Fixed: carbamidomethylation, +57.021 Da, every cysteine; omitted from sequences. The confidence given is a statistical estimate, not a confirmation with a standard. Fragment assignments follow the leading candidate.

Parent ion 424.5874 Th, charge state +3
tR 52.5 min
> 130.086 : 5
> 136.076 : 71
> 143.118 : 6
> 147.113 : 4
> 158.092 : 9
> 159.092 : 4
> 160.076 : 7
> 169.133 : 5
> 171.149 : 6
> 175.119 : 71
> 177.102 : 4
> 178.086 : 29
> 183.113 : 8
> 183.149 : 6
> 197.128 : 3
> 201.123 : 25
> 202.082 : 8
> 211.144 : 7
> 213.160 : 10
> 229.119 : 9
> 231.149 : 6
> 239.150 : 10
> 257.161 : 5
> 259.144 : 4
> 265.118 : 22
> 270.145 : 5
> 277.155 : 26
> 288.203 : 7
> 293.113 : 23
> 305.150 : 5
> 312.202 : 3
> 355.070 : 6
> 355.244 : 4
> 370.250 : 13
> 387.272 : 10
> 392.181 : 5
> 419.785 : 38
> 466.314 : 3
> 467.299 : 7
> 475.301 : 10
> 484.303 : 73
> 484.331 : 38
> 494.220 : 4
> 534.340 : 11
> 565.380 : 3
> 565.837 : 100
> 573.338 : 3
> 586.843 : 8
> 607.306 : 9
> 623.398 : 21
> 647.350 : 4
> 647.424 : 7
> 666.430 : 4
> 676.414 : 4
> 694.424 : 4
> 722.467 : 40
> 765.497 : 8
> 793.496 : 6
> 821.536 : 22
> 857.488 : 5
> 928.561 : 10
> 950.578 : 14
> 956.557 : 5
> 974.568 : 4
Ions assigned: 136.08 = imm(Y) | 158.09 = y1-NH3 | 175.12 = y1 | 183.15 = int. PL-CO | 201.12 = int. EV-CO | 211.14 = int. PL | 213.16 = int. LV | 229.12 = int. EV | 257.16 = y2-NH3 | 265.12 = int. YE-CO | 277.16 = a2 | 293.11 = int. YE | 305.15 = b2 | 312.20 = y5-NH3++ | 355.24 = int. VVR | 370.25 = y6++ | 387.27 = y3 | 392.18 = int. YEV | 419.79 = y7++ | 466.31 = y4-H2O | 467.30 = y4-NH3 | 475.30 = y8-H2O++ | 484.30 = y8++ | 565.84 = y9++ | 623.40 = y5-NH3 | 722.47 = y6-NH3 | 821.54 = y7-NH3 | 950.58 = y8-NH3
Top candidate: [Acetyl]-VYEVVRPLVR, near certain
Precursor mass error: +0.5 ppm | Intensity explained: 71% | Source protein: Protein unc-45 homolog B (UNC45B, Q8IWX7) | Species: Homo sapiens | Measured neutral mass: 1270.740 Da

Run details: Sample origin: Homo sapiens. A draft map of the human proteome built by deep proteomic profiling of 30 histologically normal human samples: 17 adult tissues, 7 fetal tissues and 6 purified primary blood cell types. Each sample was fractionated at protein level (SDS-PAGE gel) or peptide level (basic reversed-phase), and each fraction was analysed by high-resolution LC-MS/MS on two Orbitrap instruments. The sample: clinical group: histologically normal; time: fetal; material: heart; extract: SDS-PAGE gel protein fractionation; method: gel fractionation, LTQ Orbitrap Velos; fraction: 10. Digestion enzyme: trypsin. MS2 fragmentation method: HCD.